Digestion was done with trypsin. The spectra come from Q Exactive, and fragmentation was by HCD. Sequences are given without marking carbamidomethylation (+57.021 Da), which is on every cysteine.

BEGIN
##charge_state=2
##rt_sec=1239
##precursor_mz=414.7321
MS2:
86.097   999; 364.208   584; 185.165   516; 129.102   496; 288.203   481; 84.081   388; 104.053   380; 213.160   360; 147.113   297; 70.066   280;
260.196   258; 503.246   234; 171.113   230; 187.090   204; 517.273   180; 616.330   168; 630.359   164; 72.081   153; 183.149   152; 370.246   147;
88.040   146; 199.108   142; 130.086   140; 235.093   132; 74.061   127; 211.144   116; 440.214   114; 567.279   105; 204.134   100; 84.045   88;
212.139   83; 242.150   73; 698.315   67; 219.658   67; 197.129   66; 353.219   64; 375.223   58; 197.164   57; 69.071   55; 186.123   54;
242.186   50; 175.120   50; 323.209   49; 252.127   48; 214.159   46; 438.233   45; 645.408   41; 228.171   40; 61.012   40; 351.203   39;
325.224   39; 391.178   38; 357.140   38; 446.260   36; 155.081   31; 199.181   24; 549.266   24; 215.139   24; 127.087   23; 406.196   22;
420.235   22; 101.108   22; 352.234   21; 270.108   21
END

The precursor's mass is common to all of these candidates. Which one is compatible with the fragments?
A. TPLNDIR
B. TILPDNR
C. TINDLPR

A, sequence TPLNDIR. Count of matched b and y ions: 6 for A, 3 for B and 3 for C.

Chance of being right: 0.98
Marked peaks:
ion	m/z
y1	175.12
y2	288.20
y4	517.27
y5	630.36
y6 2+	364.21
b2	199.11
a1	74.06
a2	171.11
PLND internal	440.21
immonium P	70.07
immonium L/I	86.10
immonium D	88.04